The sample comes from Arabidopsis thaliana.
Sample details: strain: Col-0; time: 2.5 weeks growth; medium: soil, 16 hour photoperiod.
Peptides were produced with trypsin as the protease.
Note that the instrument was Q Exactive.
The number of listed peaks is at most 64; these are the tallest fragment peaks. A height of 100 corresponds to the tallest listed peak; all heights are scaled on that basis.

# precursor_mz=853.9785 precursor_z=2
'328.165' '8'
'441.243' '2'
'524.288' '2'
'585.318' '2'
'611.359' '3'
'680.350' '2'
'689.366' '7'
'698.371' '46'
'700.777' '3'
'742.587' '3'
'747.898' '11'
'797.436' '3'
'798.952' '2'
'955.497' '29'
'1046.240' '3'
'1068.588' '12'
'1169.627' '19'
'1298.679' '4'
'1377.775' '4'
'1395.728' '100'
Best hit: LVVPETLTGGESVHLR (near certain, 99%)
PTMs: none; Chemical formula: C75H127N21O24; Theoretical neutral mass: 1705.9363 Da; Mass error: +3.6 ppm; Cleavages seen: 8 of 15
Peak annotations: 585.318 -> y11^2, 611.359 -> y5, 689.366 -> y13-H2O^2, 698.371 -> y13^2, 747.898 -> y14^2, 797.436 -> y7, 955.497 -> y9, 1068.588 -> y10, 1169.627 -> y11, 1298.679 -> y12, 1395.728 -> y13